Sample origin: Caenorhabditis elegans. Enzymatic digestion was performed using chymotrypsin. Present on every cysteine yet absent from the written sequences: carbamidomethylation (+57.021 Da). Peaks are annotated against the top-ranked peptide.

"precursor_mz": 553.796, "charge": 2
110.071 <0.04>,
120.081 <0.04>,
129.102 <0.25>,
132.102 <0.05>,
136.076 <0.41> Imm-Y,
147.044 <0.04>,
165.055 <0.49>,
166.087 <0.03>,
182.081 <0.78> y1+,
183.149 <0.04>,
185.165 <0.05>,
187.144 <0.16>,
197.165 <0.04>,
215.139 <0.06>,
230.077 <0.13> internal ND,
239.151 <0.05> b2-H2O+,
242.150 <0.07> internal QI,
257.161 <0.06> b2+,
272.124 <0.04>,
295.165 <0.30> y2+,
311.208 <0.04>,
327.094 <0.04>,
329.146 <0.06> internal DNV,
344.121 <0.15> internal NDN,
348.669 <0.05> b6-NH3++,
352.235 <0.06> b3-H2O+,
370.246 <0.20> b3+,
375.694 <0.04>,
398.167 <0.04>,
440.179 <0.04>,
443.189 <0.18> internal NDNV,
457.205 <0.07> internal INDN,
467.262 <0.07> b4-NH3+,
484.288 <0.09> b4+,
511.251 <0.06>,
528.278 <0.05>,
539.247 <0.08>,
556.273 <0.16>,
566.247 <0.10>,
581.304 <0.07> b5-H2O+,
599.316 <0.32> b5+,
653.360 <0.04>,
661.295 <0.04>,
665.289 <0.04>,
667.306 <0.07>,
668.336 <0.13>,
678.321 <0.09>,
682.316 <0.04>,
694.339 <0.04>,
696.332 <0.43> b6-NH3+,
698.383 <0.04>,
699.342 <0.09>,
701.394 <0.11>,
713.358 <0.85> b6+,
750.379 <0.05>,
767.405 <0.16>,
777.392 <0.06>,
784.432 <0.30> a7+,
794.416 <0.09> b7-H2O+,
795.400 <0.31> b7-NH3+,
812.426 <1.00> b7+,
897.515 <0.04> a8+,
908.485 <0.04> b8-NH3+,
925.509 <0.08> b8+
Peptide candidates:
* KQINDNVLY: very strong, 99%
Molecular formula: C49H79N13O16; Bonds covered: 7 of 8; Protein match: 26S proteasome non-ATPase regulatory subunit 3 (rpn-3, Q04908); Protein's organism: Caenorhabditis elegans; Specificity: one end was not made by the enzyme; Stretches of unproven order: K1-Q2